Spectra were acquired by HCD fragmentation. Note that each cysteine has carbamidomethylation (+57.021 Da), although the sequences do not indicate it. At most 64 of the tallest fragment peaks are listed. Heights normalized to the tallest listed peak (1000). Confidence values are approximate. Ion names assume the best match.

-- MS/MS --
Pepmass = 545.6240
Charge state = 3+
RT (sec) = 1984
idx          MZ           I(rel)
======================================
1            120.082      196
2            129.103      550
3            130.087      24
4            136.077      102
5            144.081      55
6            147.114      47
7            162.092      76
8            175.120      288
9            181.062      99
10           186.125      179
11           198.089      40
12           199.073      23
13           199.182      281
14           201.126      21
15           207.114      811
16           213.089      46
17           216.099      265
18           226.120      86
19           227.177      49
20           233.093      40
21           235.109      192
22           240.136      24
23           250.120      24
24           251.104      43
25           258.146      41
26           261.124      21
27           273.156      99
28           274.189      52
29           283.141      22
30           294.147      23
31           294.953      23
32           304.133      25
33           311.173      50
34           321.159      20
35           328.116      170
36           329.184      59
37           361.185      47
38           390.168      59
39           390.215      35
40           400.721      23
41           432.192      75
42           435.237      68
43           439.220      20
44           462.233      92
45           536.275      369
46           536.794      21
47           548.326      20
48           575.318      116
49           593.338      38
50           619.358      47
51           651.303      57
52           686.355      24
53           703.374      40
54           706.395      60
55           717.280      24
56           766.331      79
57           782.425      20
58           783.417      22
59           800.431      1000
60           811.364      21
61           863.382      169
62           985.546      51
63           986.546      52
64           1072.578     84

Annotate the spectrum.
175.120 y1 +R
361.185 y3 +AD
462.233 y4 +T
575.318 y5 +L
703.374 y6 +Q
800.431 y7 +P
400.721 y7²⁺
985.546 y9 +GK
1072.578 y10 +S
536.794 y10²⁺
593.338 y11²⁺ +L
235.109 b2 +SF
686.355 y6-NH3
782.425 y7-H2O
304.133 b3-H2O
432.192 b4-H2O
207.114 a2
294.147 a3
186.125 int. GK
198.089 int. SQ-H2O
201.126 int. LS
216.099 int. SQ
226.120 int. PQ
240.136 int. LSG-H2O
258.146 int. LSG
273.156 int. SGK
311.173 int. SQL-H2O
329.184 int. SQL
120.082 Imm-F
986.546 y9 iso1

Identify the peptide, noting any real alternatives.
SFSQLSGKPQLTADR
Probability correct: 0.99
Other possibilities: none